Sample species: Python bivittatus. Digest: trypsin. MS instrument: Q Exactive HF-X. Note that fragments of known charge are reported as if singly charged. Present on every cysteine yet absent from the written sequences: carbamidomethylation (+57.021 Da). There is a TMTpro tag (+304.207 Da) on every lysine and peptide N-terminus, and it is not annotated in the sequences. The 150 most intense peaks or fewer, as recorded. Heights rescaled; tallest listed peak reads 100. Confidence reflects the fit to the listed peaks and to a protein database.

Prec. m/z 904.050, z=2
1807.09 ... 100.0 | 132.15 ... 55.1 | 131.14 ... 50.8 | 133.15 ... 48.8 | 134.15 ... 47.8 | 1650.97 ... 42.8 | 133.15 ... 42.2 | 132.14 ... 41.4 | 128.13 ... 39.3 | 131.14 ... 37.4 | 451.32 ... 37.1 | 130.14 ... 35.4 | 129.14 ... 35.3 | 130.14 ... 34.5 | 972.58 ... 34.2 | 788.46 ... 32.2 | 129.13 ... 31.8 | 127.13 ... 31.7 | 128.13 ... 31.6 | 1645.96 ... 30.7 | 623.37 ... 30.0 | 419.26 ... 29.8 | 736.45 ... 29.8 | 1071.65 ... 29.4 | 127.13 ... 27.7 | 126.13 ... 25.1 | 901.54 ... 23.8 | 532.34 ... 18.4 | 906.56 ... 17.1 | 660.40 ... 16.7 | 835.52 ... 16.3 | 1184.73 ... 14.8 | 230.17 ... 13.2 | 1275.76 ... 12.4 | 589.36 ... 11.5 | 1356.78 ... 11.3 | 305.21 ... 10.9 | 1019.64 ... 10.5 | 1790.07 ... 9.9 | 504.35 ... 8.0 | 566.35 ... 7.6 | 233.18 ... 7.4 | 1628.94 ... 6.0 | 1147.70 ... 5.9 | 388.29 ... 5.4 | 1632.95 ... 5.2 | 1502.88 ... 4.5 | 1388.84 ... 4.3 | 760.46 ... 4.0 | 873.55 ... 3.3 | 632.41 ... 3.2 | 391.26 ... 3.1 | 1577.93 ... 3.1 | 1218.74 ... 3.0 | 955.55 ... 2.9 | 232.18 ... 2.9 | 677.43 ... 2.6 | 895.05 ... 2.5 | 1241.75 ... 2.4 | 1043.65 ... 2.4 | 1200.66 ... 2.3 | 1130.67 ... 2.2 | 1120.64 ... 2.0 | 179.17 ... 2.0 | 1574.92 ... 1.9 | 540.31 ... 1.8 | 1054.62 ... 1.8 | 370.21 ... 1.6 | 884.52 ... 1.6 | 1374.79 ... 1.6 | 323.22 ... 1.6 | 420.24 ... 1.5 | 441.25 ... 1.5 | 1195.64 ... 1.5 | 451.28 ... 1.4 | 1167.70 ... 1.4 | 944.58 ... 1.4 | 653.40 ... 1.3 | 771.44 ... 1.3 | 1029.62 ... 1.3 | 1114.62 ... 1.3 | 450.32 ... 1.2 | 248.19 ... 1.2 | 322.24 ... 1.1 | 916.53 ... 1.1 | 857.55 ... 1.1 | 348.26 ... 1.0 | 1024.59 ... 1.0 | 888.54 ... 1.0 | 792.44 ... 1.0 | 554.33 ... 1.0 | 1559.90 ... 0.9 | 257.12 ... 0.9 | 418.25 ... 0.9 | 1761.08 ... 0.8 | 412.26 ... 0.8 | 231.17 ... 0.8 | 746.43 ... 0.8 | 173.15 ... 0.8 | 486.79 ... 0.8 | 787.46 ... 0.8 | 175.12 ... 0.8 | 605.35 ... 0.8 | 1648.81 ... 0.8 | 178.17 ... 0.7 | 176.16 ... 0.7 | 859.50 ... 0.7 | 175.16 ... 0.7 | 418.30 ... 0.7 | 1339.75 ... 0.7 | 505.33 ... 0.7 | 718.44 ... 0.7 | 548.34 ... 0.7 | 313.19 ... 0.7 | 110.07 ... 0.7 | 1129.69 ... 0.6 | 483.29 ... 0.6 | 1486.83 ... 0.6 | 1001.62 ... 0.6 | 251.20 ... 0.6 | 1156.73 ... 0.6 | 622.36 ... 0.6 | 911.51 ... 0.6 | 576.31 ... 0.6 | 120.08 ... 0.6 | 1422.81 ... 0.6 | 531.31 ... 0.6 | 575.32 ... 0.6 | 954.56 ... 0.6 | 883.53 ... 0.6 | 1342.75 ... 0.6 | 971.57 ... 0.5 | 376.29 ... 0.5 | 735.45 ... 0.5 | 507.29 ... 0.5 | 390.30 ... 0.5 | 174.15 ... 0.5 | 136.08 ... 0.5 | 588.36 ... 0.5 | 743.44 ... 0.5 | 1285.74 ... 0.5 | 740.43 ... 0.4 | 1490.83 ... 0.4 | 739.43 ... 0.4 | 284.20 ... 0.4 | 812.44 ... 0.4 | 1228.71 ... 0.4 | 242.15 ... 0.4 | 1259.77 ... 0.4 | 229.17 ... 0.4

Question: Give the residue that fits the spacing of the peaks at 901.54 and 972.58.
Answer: The step is 71.04; alanine (A) has residue mass 71.04 and matches it.

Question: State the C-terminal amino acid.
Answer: Lysine [K].

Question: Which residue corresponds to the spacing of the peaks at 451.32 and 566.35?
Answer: The observed gap, 115.03, agrees with the residue mass of aspartate (D), 115.03.

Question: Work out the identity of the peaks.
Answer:
451.32,y1 +K
566.35,y2 +D
623.37,y3 +G
736.45,y4 +L
835.52,y5 +V
906.56,y6 +A
1019.64,y7 +L
1147.70,y8 +Q
1218.74,y9 +A
1275.76,y10 +G
1388.84,y11 +I
419.26,b1 +N
532.34,b2 +I
589.36,b3 +G
660.40,b4 +A
788.46,b5 +Q
901.54,b6 +L
972.58,b7 +A
1071.65,b8 +V
1184.73,b9 +L
1241.75,b10 +G
1356.78,b11 +D
548.34,y2-18
605.35,y3-18
718.44,y4-18
888.54,y6-18
1001.62,y7-18
1129.69,y8-18
1130.67,y8-17
771.44,b5-17
883.53,b6-18
884.52,b6-17
954.56,b7-18
955.55,b7-17
1054.62,b8-17
1167.70,b9-17
1339.75,b11-17
391.26,a1
504.35,a2
632.41,a4
760.46,a5
873.55,a6
944.58,a7
1043.65,a8
1156.73,a9
895.05,prec-18(2+)
1807.09,prec
242.15,int QL
257.12,int GAQ
284.20,int LAV
313.19,int AQL
370.21,int IGAQ
412.26,int QLAV
305.21,tag ion
126.13,tag reporter
127.13,tag reporter
127.13,tag reporter
128.13,tag reporter
128.13,tag reporter
129.13,tag reporter
129.14,tag reporter
130.14,tag reporter
130.14,tag reporter
131.14,tag reporter
131.14,tag reporter
132.14,tag reporter
132.15,tag reporter
133.15,tag reporter
133.15,tag reporter
134.15,tag reporter

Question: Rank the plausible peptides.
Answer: NIGAQLAVLGDK
Chance of being right: 0.99

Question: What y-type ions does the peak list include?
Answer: y1, y2, y3, y4, y5, y6, y7, y8, y9, y10 and y11.

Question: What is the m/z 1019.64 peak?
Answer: The peak at m/z 1019.64 is assigned to y7, which represents the last 7 residues (LAVLGDK), charge 1+.